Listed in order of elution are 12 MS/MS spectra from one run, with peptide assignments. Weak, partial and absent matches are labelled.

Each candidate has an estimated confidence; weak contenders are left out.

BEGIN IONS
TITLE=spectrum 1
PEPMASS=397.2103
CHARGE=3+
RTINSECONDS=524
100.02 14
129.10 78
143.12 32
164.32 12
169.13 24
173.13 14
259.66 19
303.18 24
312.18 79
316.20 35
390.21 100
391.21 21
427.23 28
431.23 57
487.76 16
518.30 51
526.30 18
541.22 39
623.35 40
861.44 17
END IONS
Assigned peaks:
303.18	y3 +GAR
390.21	y4 +S
518.30	y5 +K
259.66	y5^2
316.20	y6^2 +L
861.44	y8 +DD
431.23	y8^2
487.76	y9^2 +I
541.22	b5-H2O
391.21	precursor-H2O^3
Best match: QSIDDLKSGAR [confident, 99%]
Calculated mass: 1188.6099 Da
Protein: Cysteine--tRNA ligase (cysS, A0A4P9C7G6)
Stretches of unproven order: Q1-S2, G9-R11

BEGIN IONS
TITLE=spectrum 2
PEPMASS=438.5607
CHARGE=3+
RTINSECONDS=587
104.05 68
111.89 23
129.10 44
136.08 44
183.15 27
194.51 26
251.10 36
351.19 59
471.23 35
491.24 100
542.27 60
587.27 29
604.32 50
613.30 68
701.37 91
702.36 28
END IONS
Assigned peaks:
491.24	y4
604.32	y5 +I
701.37	y6 +P
351.19	y6^2
471.23	b4
542.27	b5 +A
613.30	b6 +A
Best match: ARNEAAPINCVR [fairly confident, 90%]
Calculated mass: 1312.6670 Da
Protein: Lactate utilization protein (CPZ25_015360, A0A4P9CAM1)
Stretches of unproven order: A1-E4, N9-R12

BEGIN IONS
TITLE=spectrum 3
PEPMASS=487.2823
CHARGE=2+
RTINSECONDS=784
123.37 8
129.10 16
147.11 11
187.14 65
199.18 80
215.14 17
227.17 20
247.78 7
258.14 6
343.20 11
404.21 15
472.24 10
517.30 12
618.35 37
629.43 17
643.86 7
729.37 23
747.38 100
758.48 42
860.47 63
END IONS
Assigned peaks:
147.11	y1 +K
404.21	y3 +QE
517.30	y4 +L
618.35	y5 +T
747.38	y6 +E
860.47	y7 +L
227.17	b2 +IL
129.10	y1-H2O
258.14	y2-H2O
729.37	y6-H2O
199.18	a2
187.14	int(TL-CO)
215.14	int(TL)
343.20	int(TLQ)
472.24	int(ETLQ)
Best match: ILETLQEK [confident, 99%]
Calculated mass: 972.5492 Da
Protein: Indolepyruvate oxidoreductase subunit beta (CPZ25_002835, A0A4P9C4P7)
Stretches of unproven order: Q6-E7

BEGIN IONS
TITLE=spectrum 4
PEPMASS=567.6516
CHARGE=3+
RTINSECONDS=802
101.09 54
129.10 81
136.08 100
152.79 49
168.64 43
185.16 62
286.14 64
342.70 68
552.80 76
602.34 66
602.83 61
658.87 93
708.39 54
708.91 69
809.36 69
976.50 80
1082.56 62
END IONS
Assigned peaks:
976.50	y9
552.80	y10^2 +K
602.34	y11^2 +V
658.87	y12^2 +I
286.14	b3 +GDL
129.10	y1-H2O
Best match: GDLVIVKGTDAEKVEK [fairly confident, 90%]
Calculated mass: 1699.9356 Da
Protein: Threonylcarbamoyl-AMP synthase (CPZ25_010925, A0A4P9C8C4)
Stretches of unproven order: G1-L3, G8-K16

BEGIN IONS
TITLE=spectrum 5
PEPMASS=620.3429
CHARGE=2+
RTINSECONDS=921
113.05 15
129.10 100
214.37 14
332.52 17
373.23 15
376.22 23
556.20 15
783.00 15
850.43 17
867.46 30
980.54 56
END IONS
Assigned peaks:
376.22	y3 +TQK
867.46	y7
980.54	y8 +L
373.23	b3 +MKL
129.10	y1-H2O
850.43	y7-NH3
Best match: MKLYNTLTQK [fairly confident, 90%]
Calculated mass: 1238.6693 Da
Protein: Cysteine--tRNA ligase (cysS, A0A4P9C7G6)
Stretches of unproven order: M1-K2, Y4-L7, T8-K10

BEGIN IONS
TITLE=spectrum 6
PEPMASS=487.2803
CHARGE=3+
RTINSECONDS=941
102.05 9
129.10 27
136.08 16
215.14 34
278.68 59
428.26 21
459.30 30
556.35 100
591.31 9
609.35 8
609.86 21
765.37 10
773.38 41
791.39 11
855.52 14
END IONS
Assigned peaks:
459.30	y4
556.35	y5 +P
278.68	y5^2
855.52	y8 +GEI
428.26	y8^2
609.35	y11^2 +AYK
791.39	b7
129.10	y1-H2O
773.38	b7-H2O
102.05	a1
215.14	a2
136.08	immonium Y
Best match: ELAYKGEIPGVRK [fairly confident, 90%]
Calculated mass: 1458.8195 Da
Protein: Small ribosomal subunit protein uS14 (rpsZ, A0A4V1GM17)
Stretches of unproven order: E1-L2, A3-K5, G6-E7, G10-K13

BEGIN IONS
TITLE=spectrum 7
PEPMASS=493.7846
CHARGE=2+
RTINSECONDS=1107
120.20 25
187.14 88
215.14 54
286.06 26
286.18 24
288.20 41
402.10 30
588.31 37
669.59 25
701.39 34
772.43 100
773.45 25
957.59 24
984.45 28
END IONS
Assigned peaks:
288.20	y2 +IR
588.31	y5 +GQD
701.39	y6 +L
772.43	y7 +A
215.14	b2 +TL
286.18	b3 +A
187.14	a2
Best match: TLALGQDIR [confident, 99%]
Calculated mass: 985.5556 Da
Protein: Methionine synthase (CPZ25_018550, A0A4P9CC20)
Stretches of unproven order: T1-L2, G5-D7, I8-R9

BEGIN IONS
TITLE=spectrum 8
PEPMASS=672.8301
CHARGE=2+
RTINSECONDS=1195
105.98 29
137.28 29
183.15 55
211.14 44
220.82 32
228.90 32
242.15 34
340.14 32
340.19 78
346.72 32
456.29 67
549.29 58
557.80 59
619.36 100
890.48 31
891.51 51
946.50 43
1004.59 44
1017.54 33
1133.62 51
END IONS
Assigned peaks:
456.29	y4
619.36	y5 +Y
946.50	y8 +NNV
1017.54	y9 +A
557.80	y10^2 +P
549.29	y10-NH3^2
Best match: DDPANNVYPLAR [fairly confident, 90%]
Calculated mass: 1343.6470 Da
Protein: Aspartate-semialdehyde dehydrogenase (asd, A0A4P9CCV5)
Stretches of unproven order: N5-V7, P9-R12

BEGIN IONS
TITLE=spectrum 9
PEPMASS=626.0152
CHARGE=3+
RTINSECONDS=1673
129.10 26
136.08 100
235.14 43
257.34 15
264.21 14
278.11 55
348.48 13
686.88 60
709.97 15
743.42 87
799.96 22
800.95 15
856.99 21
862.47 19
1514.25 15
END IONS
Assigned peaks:
686.88	y12^2
743.42	y13^2 +L
799.96	y14^2 +I
856.99	y15^2 +N
278.11	b2 +YN
136.08	immonium Y
Best match: YNILSTIKSEEPIGRR [fairly confident, 90%]
Calculated mass: 1875.0214 Da
Protein: Uncharacterized protein (CPZ25_016400, A0A4P9CB62)
Stretches of unproven order: S5-R16

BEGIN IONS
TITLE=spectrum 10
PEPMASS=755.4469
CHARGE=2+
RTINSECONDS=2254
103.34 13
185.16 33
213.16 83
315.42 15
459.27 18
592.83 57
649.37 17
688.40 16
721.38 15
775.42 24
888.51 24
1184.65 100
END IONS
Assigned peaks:
775.42	y7
888.51	y8 +I
1184.65	y11 +PAQ
592.83	y11^2
649.37	y12^2 +I
213.16	b2 +IV
185.16	a2
Best match: IVIPAQISDALLEK [fairly confident, 90%]
Calculated mass: 1508.8814 Da
Protein: D-alanine--D-alanine ligase (ddl, A0A4P9CAF5)
Stretches of unproven order: I1-V2, P4-Q6, S8-K14

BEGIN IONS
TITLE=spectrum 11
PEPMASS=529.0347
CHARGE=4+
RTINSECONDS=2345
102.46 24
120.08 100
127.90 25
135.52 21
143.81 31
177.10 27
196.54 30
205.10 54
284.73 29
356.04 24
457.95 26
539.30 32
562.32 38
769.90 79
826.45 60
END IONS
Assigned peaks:
562.32	y5
769.90	y14^2
826.45	y15^2 +I
205.10	b2 +FG
177.10	a2
120.08	immonium F
Best match: FGASVISDFIKESGIADKTK [tentative, 60%]

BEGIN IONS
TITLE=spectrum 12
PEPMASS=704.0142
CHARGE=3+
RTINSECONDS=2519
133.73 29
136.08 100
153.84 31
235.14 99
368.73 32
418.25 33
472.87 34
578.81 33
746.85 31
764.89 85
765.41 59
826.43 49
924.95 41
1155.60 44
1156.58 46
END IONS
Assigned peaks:
826.43	y7
764.89	y13^2
746.85	b13^2
924.95	b16^2 +WGL
235.14	a2
136.08	immonium Y
Best match: VYGFDPYLSIEHAWGLSR [fairly confident, 90%]
Calculated mass: 2109.0320 Da
Protein: D-3-phosphoglycerate dehydrogenase (CPZ25_016590, A0A4P9CDB3)
Stretches of unproven order: V1-D5, P6-E11, H12-A13, W14-L16, S17-R18

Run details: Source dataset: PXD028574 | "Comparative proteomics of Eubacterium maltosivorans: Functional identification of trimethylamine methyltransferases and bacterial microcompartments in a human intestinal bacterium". The specimen is from Eubacterium maltosivorans. The sample: material: cells; medium: basal medium with 2.5 g/L peptone and 2.5 g/L yeast extract; time: late exponential phase. Protease: trypsin. MS2 spectra: HCD, acquired on Orbitrap Exploris 480.